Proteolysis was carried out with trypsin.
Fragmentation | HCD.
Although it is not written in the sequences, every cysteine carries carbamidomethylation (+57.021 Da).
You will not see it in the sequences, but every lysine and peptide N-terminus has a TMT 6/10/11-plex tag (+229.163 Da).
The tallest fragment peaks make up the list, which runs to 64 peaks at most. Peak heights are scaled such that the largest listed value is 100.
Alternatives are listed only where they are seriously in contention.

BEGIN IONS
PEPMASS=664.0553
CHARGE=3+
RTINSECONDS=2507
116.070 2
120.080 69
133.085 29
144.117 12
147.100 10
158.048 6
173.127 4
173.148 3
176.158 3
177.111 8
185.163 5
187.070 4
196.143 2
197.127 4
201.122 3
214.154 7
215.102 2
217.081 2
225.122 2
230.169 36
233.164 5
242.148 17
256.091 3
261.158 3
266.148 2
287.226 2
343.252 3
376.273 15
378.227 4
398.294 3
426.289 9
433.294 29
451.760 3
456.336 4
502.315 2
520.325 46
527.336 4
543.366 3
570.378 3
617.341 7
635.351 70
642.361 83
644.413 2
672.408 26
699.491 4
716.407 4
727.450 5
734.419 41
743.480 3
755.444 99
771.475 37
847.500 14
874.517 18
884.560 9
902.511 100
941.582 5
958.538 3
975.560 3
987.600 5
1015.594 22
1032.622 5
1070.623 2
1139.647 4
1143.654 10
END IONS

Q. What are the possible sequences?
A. PVTDLFLQLVDSGK
Posterior probability: 99%

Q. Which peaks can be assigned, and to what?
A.
ion	m/z
y1+	376.273
y2+	433.294
y3+	520.325
y4+	635.351
y5+	734.419
y6+	847.500
y7+	975.560
b2+	426.289
b3+	527.336
b4+	642.361
b5+	755.444
b6+	902.511
b7+	1015.594
b8+	1143.654
y3-H2O+	502.315
y4-H2O+	617.341
y5-H2O+	716.407
y7-NH3+	958.538
y8-H2O+	1070.623
a2+	398.294
a5+	727.450
a6+	874.517
a7+	987.600
internal VT-CO	173.127
internal VT	201.122
internal LQ-CO	214.154
internal VD	215.102
internal TD	217.081
internal LF-CO	233.164
internal LQ	242.148
internal LF	261.158
imm F	120.080
cleaved tag	230.169